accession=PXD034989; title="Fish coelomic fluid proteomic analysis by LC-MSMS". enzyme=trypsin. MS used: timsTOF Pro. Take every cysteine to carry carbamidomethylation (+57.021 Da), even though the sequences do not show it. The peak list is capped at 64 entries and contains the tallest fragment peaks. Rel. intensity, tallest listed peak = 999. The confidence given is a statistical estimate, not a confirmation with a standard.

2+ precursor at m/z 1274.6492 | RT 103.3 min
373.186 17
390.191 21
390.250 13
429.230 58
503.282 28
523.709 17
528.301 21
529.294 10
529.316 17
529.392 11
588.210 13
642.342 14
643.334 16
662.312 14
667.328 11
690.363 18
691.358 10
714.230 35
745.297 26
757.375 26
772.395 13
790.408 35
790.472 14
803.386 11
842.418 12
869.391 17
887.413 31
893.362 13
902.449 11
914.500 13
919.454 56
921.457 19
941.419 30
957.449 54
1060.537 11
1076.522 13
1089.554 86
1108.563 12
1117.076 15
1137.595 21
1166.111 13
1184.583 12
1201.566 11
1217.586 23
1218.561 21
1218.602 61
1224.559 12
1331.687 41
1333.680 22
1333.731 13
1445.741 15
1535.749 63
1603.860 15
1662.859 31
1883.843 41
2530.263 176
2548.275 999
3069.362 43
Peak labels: 390.191 [y3] | 429.230 [b4] | 503.282 [y4] | 528.301 [b5] | 642.342 [b6] | 757.375 [b7] | 772.395 [y6-H2O] | 790.408 [y6] | 869.391 [b8-NH3] | 919.454 [y7] | 957.449 [b9] | 1060.537 [y18 2+] | 1089.554 [y9] | 1108.563 [y19-NH3 2+] | 1117.076 [y19 2+] | 1201.566 [y10-NH3] | 1217.586 [b11] | 1218.602 [y10] | 1331.687 [y11] | 1662.859 [y14] | 2548.275 [precursor]
First choice: SDLIVNDEAFLLEGLETWIQDK
Confidence in the match: confident
Also possible: none found
Elemental formula: C115H178N26O39
Theoretical neutral mass: 2547.2744 Da
Mass error: +3.7 ppm
Intensity explained: 65%
Bond coverage: 14 of 21
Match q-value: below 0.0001
Measured neutral mass: 2547.284 Da
Order not fixed by the main ion series: S1-L3, F10-L11, G14-L15, T17-W18, Q20-K22